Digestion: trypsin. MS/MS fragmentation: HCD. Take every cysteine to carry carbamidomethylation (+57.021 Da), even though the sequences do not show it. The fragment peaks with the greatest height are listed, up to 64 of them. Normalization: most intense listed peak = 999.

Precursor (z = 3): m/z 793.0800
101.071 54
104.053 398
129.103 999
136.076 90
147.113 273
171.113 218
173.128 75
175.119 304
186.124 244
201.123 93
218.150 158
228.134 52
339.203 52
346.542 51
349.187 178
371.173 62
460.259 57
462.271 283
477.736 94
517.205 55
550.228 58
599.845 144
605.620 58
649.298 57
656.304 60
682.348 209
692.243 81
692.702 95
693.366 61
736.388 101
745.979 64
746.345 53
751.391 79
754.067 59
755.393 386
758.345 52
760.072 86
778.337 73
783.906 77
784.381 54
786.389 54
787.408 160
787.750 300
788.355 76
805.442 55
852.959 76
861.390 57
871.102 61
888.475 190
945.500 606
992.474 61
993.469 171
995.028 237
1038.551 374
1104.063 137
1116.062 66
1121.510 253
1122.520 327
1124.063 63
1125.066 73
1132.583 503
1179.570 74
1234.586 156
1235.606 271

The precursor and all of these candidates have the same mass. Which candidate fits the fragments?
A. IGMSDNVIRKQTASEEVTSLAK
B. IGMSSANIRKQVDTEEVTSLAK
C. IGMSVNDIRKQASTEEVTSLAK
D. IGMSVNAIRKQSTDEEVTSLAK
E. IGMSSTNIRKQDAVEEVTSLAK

Answer: D
For the b and y ions, the match counts are 9 for A, 9 for B, 11 for C, 14 for D and 9 for E.

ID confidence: 90%
Ion assignments: 101.071 immonium Q | 104.053 immonium M | 129.103 y1-H2O | 147.113 y1 | 171.113 b2 | 201.123 y2-NH3 | 218.150 y2 | 371.173 b4-H2O | 599.845 b11 2+ | 656.304 b7-NH3 | 692.702 y19 3+ | 751.391 b14 2+ | 755.393 y21 3+ | 787.408 prec-NH3 3+ | 852.959 y15 2+ | 888.475 y16 2+ | 945.500 y17 2+ | 995.028 y18 2+ | 1038.551 y19 2+ | 1104.063 y20 2+ | 1116.062 b21 2+ | 1124.063 y21-NH3 2+ | 1132.583 y21 2+ | 1179.570 y11